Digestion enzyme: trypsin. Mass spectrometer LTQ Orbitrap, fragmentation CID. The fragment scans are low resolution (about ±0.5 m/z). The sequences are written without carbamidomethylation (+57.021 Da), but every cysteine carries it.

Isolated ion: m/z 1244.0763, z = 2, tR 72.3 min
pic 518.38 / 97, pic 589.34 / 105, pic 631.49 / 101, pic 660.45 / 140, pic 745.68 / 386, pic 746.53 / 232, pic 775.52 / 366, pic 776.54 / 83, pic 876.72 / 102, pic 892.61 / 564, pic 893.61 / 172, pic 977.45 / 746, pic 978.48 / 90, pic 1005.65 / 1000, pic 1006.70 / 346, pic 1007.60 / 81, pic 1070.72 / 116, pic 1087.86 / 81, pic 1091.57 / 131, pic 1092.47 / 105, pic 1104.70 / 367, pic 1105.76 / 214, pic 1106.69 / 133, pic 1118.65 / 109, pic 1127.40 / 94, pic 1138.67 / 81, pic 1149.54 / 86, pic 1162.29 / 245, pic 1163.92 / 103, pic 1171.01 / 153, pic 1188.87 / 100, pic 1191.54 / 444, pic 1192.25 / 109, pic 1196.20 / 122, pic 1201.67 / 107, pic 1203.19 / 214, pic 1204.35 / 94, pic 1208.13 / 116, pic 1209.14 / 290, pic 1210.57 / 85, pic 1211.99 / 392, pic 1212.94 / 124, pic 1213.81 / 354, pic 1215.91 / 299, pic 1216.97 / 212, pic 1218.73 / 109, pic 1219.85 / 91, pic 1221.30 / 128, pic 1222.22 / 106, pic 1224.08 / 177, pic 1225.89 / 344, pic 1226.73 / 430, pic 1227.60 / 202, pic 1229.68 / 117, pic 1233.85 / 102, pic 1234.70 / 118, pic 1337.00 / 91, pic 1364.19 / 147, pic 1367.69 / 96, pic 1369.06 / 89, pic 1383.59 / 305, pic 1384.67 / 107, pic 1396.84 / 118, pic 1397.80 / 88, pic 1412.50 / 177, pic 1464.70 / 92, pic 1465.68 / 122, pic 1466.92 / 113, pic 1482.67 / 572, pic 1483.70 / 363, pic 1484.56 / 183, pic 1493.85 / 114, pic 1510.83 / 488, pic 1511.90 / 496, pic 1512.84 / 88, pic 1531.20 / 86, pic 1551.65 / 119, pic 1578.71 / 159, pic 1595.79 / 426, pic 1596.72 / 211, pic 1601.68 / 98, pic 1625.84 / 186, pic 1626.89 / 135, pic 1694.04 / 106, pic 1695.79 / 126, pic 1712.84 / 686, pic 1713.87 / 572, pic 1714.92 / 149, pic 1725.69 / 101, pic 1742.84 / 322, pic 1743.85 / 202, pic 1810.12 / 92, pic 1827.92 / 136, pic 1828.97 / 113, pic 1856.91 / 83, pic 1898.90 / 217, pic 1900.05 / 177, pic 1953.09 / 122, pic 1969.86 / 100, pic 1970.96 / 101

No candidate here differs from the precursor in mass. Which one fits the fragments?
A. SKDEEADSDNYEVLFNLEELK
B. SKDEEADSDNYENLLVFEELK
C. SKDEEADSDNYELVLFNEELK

Answer: A

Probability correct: 0.99
Peak identities:
| m/z | ion |
|---|---|
| 1005.65 | y(8) |
| 977.45 | b(9) |
| 1712.84 | y(14) |
| 1482.67 | b(13) |
| 1713.87 | y(14) 13C |
| 892.61 | y(7) |
| 1511.90 | y(12) 13C |
| 1510.83 | y(12) |
| 1595.79 | b(14) |
| 745.68 | y(6) |
| 1104.70 | y(9) |
| 775.52 | b(7) |
| 1483.70 | b(13) 13C |
| 1006.70 | y(8) 13C |
| 1742.84 | b(15) |
| 1383.59 | b(12) |
| 746.53 | y(6) 13C |
| 1898.90 | y(16) |
| 1105.76 | y(9) 13C |
| 1596.72 | b(14) 13C |
| 1743.85 | b(15) 13C |
| 1625.84 | y(13) |
| 1900.05 | y(16) 13C |
| 893.61 | y(7) 13C |
| 1578.71 | b(14)-NH3 |
| 660.45 | b(6) |
| 1827.92 | y(15) |
| 1626.89 | y(13) 13C |
| 1091.57 | b(10) |
| 1465.68 | b(13)-NH3 |
| 1396.84 | y(11) |
| 1493.85 | y(12)-NH3 |
| 1828.97 | y(15) 13C |
| 1384.67 | b(12) 13C |
| 589.34 | b(5) |
| 1092.47 | b(10) 13C |
| 1233.85 | y(10) |
| 1970.96 | b(17) 13C |
| 631.49 | y(5) |
| 1969.86 | b(17) |
| 518.38 | y(4) |
| 1464.70 | b(13)-H2O |
| 978.48 | b(9) 13C |
| 1397.80 | y(11) 13C |
| 1856.91 | b(16) |
| 776.54 | b(7) 13C |